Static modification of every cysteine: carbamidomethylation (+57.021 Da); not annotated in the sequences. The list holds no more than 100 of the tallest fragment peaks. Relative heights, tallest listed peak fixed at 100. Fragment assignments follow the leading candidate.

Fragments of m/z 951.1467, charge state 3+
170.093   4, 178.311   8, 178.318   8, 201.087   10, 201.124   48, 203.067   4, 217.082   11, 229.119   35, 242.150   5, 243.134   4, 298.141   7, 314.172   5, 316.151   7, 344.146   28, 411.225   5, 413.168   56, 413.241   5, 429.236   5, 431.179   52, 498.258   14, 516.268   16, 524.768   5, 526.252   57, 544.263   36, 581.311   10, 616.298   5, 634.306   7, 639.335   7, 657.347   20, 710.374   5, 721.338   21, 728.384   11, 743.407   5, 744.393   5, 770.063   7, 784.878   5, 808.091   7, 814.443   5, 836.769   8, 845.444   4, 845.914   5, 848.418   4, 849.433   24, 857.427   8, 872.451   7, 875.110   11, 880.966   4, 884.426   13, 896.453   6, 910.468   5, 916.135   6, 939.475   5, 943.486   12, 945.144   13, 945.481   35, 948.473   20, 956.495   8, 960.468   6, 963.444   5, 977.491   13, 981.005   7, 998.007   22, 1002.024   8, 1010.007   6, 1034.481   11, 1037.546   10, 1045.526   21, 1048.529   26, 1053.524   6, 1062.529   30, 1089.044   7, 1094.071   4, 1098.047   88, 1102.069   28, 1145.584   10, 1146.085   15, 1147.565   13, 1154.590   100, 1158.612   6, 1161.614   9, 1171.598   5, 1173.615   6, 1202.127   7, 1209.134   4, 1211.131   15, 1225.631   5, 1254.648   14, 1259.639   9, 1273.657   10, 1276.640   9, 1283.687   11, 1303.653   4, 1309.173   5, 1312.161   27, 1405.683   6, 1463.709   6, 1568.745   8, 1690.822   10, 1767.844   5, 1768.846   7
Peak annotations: 634.31 -> y6 | 721.34 -> y7 | 849.43 -> y8 | 977.49 -> y9 | 1048.53 -> y10 | 524.77 -> y10^2 | 1161.61 -> y11 | 581.31 -> y11^2 | 1276.64 -> y12 | 1405.68 -> y13 | 1568.75 -> y14 | 784.88 -> y14^2 | 1767.84 -> y16 | 884.43 -> y16^2 | 948.47 -> y17^2 | 998.01 -> y18^2 | 1062.53 -> y19^2 | 1098.05 -> y20^2 | 1154.59 -> y21^2 | 1211.13 -> y22^2 | 1254.65 -> y23^2 | 836.77 -> y23^3 | 1312.16 -> y24^2 | 875.11 -> y24^3 | 229.12 -> b2 | 344.15 -> b3 | 431.18 -> b4 | 544.26 -> b5 | 657.35 -> b6 | 728.38 -> b7 | 857.43 -> b8 | 956.50 -> b9 | 1283.69 -> b12 | 1690.82 -> b15 | 845.91 -> b15^2 | 1173.62 -> b21^2 | 1209.13 -> b22^2 | 1273.66 -> b23^2 | 1309.17 -> b24^2 | 217.08 -> y2-H2O | 616.30 -> y6-H2O | 960.47 -> y9-NH3 | 939.48 -> y17-H2O^2 | 1053.52 -> y19-H2O^2 | 1089.04 -> y20-H2O^2 | 1145.58 -> y21-H2O^2 | 1146.09 -> y21-NH3^2 | 1202.13 -> y22-H2O^2 | 1303.65 -> y24-NH3^2 | 413.17 -> b4-H2O | 526.25 -> b5-H2O | 639.34 -> b6-H2O | 710.37 -> b7-H2O | 201.12 -> a2 | 316.15 -> a3 | 516.27 -> a5 | 945.14 -> precursor-H2O^3 | 945.48 -> precursor-NH3^3 | 201.09 -> int AE | 203.07 -> int DS | 314.17 -> int IAE | 413.24 -> int IAEV | 429.24 -> int LDSI | 1768.85 -> y16+i
Peptide candidates:
1) DLDSIIAEVKAQYEDIAQKSKAEAES (confidence 99%)
PTMs: none; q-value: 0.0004; Protein match: Keratin, type II cytoskeletal 1 (KRT1, P04264); Residues: 346-371; Taxon: Homo sapiens; Order taken from the database: D1-L2, A11-Q12, E25-S26

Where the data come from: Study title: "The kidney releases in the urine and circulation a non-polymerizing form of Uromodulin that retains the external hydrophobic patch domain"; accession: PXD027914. Sample origin: Homo sapiens. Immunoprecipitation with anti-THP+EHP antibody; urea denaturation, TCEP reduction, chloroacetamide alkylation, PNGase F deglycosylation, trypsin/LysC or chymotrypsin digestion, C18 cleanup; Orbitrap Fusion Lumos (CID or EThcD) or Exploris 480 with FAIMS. Sample conditions: method: Orbitrap Fusion Lumos, chymotrypsin digest, EThcD. Proteins were digested with chymotrypsin. Fragmentation was done with HCD.